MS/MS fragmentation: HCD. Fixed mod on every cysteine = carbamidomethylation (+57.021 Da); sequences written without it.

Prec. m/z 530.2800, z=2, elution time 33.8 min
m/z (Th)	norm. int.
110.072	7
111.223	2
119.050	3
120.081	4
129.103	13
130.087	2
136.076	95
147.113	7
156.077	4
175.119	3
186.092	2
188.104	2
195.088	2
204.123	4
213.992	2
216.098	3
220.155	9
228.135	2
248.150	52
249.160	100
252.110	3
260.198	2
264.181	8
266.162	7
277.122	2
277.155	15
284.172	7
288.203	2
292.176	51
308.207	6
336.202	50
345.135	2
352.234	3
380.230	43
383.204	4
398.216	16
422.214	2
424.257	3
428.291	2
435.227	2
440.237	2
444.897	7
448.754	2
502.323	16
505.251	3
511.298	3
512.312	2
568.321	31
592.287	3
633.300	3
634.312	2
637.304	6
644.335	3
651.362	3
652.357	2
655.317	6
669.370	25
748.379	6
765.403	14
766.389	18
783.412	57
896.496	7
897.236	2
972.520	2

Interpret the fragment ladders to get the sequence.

Charge 2+ and m/z 530.2800 put the neutral mass of the precursor at 1058.545 Da.

y ions read from the C-terminal end; the starting point is water plus a proton (19.018):
y1 147.113: +128.095 = K
y2 284.172: +137.059 = H
y? 398.216: +114.044 = a mass that would fit N, or G + G
y? 511.298: +113.082 = L/I
y? 568.321: +57.023 = G
y? 669.370: +101.049 = T
y? 783.412: +114.042 = N
y? 896.496: +113.084 = L/I
Last y -> MH+ (whole peptide): 163.06 = Y

Combined: YLNTGL[114.044 Da]HK. These steps give only the mass of each gap. Any L could be I.

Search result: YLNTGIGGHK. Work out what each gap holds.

GG accounts for the 114.044 gap (calc. 114.043).
Peptide mass: 1058.551 Da (calculated).

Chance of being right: 0.90
Assigned peaks: a2 at 249.160, imm Y at 136.076, y8 at 783.412, y6 at 568.321, y7 at 669.370, y8-NH3 at 766.389, y4 at 398.216, b2 at 277.155, y8-H2O at 765.403, y1-H2O at 129.103, imm H at 110.072, y1 at 147.113, y2-H2O at 266.162, y9 at 896.496, y2 at 284.172, y8-H2O²⁺ at 383.204, internal NT at 216.098, y5 at 511.298, y7-H2O at 651.362, internal GGH at 252.110, b6-H2O at 644.335, y1-NH3 at 130.087, y9-NH3²⁺ at 440.237, internal LN at 228.135, internal GH at 195.088, y9²⁺ at 448.754, internal NT-CO at 188.104